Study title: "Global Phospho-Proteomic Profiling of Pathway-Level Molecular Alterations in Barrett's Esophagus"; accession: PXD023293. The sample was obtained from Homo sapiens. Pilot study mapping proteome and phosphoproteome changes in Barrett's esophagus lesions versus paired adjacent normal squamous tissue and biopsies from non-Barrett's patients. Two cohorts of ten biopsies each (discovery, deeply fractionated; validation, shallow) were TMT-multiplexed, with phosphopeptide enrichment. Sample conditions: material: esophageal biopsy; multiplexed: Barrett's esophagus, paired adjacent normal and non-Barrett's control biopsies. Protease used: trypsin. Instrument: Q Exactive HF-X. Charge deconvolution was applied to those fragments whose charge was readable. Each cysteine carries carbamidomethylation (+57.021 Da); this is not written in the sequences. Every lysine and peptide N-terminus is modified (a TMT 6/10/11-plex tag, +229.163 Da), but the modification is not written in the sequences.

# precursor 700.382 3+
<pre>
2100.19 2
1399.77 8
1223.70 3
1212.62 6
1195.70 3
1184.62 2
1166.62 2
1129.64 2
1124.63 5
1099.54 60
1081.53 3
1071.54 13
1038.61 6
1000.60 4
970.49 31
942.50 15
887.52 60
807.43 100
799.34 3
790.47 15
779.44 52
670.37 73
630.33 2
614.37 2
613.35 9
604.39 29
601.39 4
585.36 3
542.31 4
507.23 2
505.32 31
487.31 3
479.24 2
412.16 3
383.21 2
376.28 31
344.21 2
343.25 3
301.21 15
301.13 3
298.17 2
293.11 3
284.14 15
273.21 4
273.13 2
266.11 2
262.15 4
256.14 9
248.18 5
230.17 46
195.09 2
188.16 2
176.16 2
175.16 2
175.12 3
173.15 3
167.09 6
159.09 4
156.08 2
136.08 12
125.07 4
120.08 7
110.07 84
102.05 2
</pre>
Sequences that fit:
1. APGSAGHYELPWVEK (prob. 99%)
Calculated monoisotopic mass: 2098.1253 Da | Measured neutral mass: 2098.124 Da | Order taken from the database: P2-S4
Assignments: {"imm(E)": 102.05, "imm(H)": 110.07, "imm(Y)": 136.08, "imm(W)": 159.09, "int. GH-CO": 167.09, "int. GH": 195.09, "whole tag": 230.17, "int. PW-CO": 256.14, "int. HY-CO": 273.13, "a1": 273.21, "int. PW": 284.14, "int. YE": 293.11, "int. HY": 301.13, "b1": 301.21, "y1": 376.28, "int. PWV": 383.21, "y2-H2O": 487.31, "y2": 505.32, "int. PGSAGH": 507.23, "b4": 542.31, "a5": 585.36, "y3": 604.39, "b5": 613.35, "b6": 670.37, "a7": 779.44, "y4": 790.47, "b7": 807.43, "y5": 887.52, "a8": 942.50, "b8": 970.49, "y6": 1000.60, "a9": 1071.54, "b9-H2O": 1081.53, "b9": 1099.54, "y7": 1129.64, "a10": 1184.62, "b10": 1212.62}